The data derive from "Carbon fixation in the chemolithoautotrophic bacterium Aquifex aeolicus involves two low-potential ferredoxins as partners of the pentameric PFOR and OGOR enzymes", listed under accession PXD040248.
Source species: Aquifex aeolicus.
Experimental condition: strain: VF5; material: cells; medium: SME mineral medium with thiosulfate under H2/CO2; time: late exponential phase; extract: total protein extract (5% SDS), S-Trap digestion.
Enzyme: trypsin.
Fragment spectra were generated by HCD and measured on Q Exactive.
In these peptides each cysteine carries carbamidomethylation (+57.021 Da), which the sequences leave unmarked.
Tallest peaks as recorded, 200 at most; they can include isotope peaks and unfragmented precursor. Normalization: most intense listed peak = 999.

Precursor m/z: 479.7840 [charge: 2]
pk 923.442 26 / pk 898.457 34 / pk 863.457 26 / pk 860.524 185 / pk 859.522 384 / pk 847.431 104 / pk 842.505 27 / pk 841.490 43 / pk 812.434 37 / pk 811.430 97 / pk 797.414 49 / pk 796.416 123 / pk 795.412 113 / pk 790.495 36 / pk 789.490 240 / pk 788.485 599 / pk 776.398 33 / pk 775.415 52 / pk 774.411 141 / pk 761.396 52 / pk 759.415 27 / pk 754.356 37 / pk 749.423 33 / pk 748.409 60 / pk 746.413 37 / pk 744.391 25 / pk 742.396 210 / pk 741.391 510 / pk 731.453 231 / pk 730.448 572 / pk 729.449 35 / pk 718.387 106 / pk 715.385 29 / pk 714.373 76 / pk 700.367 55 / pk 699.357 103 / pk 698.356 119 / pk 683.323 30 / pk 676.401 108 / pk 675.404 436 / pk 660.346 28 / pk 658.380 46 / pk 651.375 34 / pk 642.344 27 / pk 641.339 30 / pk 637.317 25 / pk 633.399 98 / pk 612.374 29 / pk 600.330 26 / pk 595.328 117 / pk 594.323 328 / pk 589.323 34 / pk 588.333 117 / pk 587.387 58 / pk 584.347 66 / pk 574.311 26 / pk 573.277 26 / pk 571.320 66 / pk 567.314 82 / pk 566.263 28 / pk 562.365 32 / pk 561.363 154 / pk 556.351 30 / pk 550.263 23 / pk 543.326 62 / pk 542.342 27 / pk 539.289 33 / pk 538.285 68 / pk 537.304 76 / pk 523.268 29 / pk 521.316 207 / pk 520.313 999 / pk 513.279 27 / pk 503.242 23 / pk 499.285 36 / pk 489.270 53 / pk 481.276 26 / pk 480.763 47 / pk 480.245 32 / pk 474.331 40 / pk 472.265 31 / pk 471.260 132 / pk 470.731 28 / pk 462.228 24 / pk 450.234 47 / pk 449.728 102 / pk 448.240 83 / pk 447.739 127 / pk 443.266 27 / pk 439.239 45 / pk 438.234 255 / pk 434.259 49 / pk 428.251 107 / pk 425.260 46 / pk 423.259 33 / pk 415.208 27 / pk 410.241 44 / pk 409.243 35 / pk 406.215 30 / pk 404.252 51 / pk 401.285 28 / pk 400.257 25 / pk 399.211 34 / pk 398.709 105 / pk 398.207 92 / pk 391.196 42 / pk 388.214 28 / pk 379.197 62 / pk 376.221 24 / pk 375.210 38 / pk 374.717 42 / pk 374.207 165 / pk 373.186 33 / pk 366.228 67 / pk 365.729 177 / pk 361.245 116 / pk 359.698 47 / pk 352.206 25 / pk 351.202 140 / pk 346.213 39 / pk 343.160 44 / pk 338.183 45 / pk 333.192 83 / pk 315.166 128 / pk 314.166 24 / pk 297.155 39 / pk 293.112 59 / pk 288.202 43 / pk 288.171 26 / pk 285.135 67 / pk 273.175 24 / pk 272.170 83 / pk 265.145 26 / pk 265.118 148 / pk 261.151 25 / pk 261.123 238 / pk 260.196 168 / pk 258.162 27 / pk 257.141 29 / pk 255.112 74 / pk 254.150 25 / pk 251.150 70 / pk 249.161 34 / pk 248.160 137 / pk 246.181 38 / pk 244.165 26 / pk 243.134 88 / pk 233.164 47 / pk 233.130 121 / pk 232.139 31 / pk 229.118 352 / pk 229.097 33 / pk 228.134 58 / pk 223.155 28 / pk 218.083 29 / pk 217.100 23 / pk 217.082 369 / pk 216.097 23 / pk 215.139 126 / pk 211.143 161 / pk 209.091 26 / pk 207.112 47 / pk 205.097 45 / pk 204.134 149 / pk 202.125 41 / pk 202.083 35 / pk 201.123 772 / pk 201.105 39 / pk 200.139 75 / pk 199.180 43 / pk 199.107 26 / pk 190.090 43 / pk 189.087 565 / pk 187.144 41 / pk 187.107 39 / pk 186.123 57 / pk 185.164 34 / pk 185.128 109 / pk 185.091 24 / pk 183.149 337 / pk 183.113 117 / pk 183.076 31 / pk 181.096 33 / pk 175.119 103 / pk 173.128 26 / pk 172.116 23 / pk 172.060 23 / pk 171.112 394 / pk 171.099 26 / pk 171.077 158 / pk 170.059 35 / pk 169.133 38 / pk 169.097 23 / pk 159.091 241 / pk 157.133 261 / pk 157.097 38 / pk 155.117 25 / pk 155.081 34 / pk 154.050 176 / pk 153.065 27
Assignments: 201.12: a2, 202.13: a2 iso1, 229.12: b2, 260.20: y2, 365.73: y6²⁺, 366.23: y6²⁺ iso1, 374.21: int. LPY, 375.21: int. LPY iso1, 423.26: y3, 471.26: int. PLPY, 472.27: int. PLPY iso1, 520.31: y4, 521.32: y4 iso1, 584.35: int. PLPYI, 633.40: y5, 730.45: y6, 731.45: y6 iso1, 841.49: y7-H2O
Match: VEPLPYIK [85%]; or something unlisted [15%]
Mods: none; Chemical formula: C47H75N9O12; Theoretical neutral mass: 957.5535 Da; Backbone bonds with an ion: 5 of 7; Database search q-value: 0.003; Protein: DMSO reductase chain A (dmsA, O67280)
Likely interfering peptide: VALNSLITK, 2+, precursor 479.80. Ions: 171.11: b2, 248.16: y2, 361.25: y3, 474.33: y4, 561.36: y5, 675.40: y6, 788.49: y7, 859.52: y8